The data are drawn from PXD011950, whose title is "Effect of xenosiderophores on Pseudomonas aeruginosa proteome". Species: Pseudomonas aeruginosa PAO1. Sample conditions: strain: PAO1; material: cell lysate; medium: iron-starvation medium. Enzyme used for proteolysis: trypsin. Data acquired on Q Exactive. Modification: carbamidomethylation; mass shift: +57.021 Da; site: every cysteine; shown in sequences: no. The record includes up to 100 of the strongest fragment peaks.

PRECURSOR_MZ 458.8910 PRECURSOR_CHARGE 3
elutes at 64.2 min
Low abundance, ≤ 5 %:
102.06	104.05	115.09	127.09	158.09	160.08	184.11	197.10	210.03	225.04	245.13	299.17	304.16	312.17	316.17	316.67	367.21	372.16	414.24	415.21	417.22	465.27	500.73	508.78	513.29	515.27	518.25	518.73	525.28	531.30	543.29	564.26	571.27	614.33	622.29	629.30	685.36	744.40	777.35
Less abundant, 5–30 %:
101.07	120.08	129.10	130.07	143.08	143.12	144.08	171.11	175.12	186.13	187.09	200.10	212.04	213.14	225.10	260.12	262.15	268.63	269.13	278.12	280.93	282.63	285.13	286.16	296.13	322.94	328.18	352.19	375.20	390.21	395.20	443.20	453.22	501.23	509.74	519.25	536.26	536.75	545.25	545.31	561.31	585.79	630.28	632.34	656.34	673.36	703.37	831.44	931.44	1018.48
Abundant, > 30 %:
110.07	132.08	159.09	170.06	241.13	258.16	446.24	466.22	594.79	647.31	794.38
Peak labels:
| m/z | ion |
|---|---|
| 794.38 | y6 |
| 159.09 | immonium W |
| 647.31 | y5 |
| 466.22 | y7^2 |
| 594.79 | y10^2 |
| 258.16 | a2 |
| 110.07 | immonium H |
| 509.74 | y8^2 |
| 120.08 | immonium F |
| 545.25 | y9^2 |
| 519.25 | y4 |
| 175.12 | y1 |
| 225.10 | internal SH |
| 296.13 | internal ASH |
| 390.21 | y3 |
| 536.26 | y9-H2O^2 |
| 453.22 | prec-NH3^3 |
| 101.07 | immonium Q |
| 1018.48 | y8 |
| 262.15 | y2 |
| 536.75 | y9-NH3^2 |
| 630.28 | y5-NH3 |
| 931.44 | y7 |
| 143.12 | internal VA-CO |
| 285.13 | internal HF |
| 585.79 | y10-H2O^2 |
| 278.12 | internal ASH-H2O |
| 171.11 | internal VA |
| 443.20 | internal ASHF |
| 395.20 | internal VASH |
| 286.16 | b2 |
| 629.30 | y5-H2O |
| 158.09 | y1-NH3 |
| 500.73 | y8-H2O^2 |
| 777.35 | y6-NH3 |
| 102.06 | immonium E |
| 245.13 | y2-NH3 |
| 197.10 | internal SH-CO |
Proposed peptide: WVASHFQEQSR
Match confidence: very high, 99%
Modified residues: none; Matched intensity: 57%; Species: Pseudomonas aeruginosa
Likely interfering peptide: KSTPFAAQVAAER, 3+, precursor 459.25. Ions: y2 304.16, y3 375.20, b4 414.24, y4 446.24, b5 561.31, b6 632.34, y6 673.36, y7 744.40, b8 831.44